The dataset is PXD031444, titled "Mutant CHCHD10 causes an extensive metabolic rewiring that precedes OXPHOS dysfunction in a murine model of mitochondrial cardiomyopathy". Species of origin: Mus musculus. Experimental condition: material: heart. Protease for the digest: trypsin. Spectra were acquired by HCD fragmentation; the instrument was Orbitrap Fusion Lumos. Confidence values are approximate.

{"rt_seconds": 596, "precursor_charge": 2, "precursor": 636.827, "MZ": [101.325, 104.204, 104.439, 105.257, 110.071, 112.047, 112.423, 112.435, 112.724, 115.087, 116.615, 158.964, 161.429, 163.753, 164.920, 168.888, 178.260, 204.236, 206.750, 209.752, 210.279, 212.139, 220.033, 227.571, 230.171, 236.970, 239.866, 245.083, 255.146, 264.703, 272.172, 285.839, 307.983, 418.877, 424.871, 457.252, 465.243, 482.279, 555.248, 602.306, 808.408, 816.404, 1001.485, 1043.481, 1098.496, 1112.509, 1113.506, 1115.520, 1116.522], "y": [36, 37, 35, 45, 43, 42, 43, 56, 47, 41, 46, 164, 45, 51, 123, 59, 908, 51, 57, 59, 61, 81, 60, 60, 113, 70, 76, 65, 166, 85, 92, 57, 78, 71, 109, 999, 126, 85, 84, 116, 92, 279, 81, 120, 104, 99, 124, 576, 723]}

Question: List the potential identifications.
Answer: (tmtpro)-C(cam)HVDGGAPR (0.98)

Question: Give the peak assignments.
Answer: 457.25: y5, 816.40: b4, 255.15: y2-NH3, 465.24: b1, 602.31: b2, 272.17: y2, 808.41: y8, 555.25: y6-NH3, 1001.49: b7, 110.07: H immonium

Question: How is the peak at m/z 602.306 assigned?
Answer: The signal at m/z 602.306 corresponds to b2, namely the first 2 residues (CH), charge 1+.

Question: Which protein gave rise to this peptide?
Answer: Intercellular adhesion molecule 1 (Icam1, P13597), residues 134 to 142.

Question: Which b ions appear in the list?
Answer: b1, b2, b4 and b7.